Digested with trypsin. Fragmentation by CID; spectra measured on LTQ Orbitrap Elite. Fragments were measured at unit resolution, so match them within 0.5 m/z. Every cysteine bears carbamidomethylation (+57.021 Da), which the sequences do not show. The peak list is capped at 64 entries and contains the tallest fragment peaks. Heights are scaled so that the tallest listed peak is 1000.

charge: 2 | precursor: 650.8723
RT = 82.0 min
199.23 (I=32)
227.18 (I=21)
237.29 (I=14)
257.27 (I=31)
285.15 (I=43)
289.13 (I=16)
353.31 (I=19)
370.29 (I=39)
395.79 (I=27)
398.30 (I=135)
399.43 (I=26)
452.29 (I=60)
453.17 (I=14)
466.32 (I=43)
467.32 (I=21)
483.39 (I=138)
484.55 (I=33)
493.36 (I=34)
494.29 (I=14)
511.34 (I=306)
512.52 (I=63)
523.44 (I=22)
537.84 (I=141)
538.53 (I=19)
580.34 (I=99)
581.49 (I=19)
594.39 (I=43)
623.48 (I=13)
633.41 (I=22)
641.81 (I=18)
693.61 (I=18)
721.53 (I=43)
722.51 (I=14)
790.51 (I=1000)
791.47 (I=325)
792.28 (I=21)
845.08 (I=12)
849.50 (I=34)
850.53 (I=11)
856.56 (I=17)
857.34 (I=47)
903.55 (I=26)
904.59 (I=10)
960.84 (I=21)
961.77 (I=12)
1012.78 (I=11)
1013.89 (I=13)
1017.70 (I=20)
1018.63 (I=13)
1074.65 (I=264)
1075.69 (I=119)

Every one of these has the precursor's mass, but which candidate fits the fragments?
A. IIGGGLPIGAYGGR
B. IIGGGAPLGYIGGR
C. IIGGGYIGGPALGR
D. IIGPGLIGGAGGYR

Option A. Matched b and y ions stand at 19 for A, 11 for B, 10 for C and 10 for D.

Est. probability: 99%
Assignments: 199.23 -> a(2) | 227.18 -> b(2) | 370.29 -> a(5) | 395.79 -> y(8)^2 | 398.30 -> b(5) | 399.43 -> b(5)+i | 452.29 -> y(4) | 453.17 -> y(4)+i | 483.39 -> a(6) | 493.36 -> b(6)-H2O | 494.29 -> b(6)-H2O+i | 511.34 -> b(6) | 512.52 -> b(6)+i | 523.44 -> y(5) | 537.84 -> y(12)^2 | 580.34 -> y(6) | 581.49 -> y(6)+i | 594.39 -> y(13)^2 | 721.53 -> b(8) | 722.51 -> b(8)+i | 790.51 -> y(8) | 791.47 -> y(8)+i | 849.50 -> b(10) | 850.53 -> b(10)+i | 903.55 -> y(9) | 904.59 -> y(9)+i | 1017.70 -> y(11) | 1018.63 -> y(11)+i | 1074.65 -> y(12) | 1075.69 -> y(12)+i